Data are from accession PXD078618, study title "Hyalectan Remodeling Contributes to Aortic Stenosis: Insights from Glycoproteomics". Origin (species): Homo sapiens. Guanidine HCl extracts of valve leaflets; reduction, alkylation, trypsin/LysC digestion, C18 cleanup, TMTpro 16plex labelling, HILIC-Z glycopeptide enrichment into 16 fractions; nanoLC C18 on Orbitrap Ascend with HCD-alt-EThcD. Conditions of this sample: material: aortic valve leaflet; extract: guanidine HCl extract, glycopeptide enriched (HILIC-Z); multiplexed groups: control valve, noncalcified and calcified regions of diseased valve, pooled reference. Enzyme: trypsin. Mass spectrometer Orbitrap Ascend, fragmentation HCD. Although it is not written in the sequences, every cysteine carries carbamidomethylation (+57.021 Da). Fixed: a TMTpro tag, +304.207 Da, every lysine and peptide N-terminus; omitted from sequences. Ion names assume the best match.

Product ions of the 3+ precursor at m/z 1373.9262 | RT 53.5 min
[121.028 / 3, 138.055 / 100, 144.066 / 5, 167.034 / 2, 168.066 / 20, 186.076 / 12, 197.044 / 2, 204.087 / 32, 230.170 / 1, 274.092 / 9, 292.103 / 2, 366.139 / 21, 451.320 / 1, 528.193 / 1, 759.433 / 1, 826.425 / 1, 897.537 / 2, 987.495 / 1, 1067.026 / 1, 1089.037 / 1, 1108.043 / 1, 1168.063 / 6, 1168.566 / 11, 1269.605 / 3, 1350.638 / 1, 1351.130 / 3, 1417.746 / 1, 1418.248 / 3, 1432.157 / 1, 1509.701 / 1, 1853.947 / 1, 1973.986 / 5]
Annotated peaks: no assignments
Proposed peptides: no peptide assigned
Precursor neutral mass: 4118.757 Da